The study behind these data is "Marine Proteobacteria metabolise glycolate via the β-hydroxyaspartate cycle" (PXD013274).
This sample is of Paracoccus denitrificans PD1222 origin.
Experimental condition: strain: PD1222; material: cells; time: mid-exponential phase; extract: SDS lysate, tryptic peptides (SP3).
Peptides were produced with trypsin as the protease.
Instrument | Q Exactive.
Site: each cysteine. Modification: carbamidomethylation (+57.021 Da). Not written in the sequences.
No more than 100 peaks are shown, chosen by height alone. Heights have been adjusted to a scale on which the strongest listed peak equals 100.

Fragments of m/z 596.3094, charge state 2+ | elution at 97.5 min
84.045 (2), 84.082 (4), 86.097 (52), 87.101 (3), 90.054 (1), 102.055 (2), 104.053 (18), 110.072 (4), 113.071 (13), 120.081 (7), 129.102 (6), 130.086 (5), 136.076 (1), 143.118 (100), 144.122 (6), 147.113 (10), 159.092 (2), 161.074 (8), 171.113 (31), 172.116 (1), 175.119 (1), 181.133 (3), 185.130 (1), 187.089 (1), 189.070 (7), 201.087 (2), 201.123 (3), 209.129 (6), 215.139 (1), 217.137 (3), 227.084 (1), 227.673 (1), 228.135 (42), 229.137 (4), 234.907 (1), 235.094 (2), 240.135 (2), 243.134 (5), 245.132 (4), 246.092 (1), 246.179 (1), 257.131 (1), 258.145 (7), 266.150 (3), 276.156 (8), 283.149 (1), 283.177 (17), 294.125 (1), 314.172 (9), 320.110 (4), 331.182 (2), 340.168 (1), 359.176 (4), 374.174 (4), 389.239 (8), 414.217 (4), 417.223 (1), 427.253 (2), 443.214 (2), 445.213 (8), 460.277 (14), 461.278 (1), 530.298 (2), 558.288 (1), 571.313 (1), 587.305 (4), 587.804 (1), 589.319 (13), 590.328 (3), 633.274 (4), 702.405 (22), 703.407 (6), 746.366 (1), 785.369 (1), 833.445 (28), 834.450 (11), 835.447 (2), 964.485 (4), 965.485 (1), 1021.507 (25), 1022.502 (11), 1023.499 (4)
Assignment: GLGMMLEALEK
How sure: 99%
Other contenders: -
Error: +0.3 ppm
Cleavages seen: 9 of 10
Precursor neutral mass: 1190.604 Da
Peak identities:
mz,ion
84.045,imm(E-18)
84.082,imm(K-17)
86.097,imm(L/I)
87.101,imm(L/I) M+1
102.055,imm(E)
104.053,imm(M)
129.102,y1-18
130.086,y1-17
143.118,a2
144.122,a2 M+1
147.113,y1
161.074,int(GM-28)
171.113,b2
172.116,b2 M+1
185.130,int(AL)
189.070,int(GM)
201.087,int(EA)
215.139,int(LE-28)
217.137,int(ML-28)
228.135,b3
229.137,b3 M+1
243.134,int(LE)
245.132,int(ML)
258.145,y2-18
276.156,y2
314.172,int(LEA)
320.110,int(GMM)
331.182,a4
359.176,b4
374.174,int(MLE)
389.239,y3
417.223,y7^2+
427.253,int(LEAL)
443.214,int(EALE)
445.213,int(MLEA)
460.277,y4
461.278,y4 M+1
571.313,y5-18
587.305,p-18^2+
587.804,p-18^2+ M+1
589.319,y5
702.405,y6
703.407,y6 M+1
785.369,b8-18
833.445,y7
834.450,y7 M+1
835.447,y7 M+2
964.485,y8
965.485,y8 M+1
1021.507,y9
1022.502,y9 M+1
1023.499,y9 M+2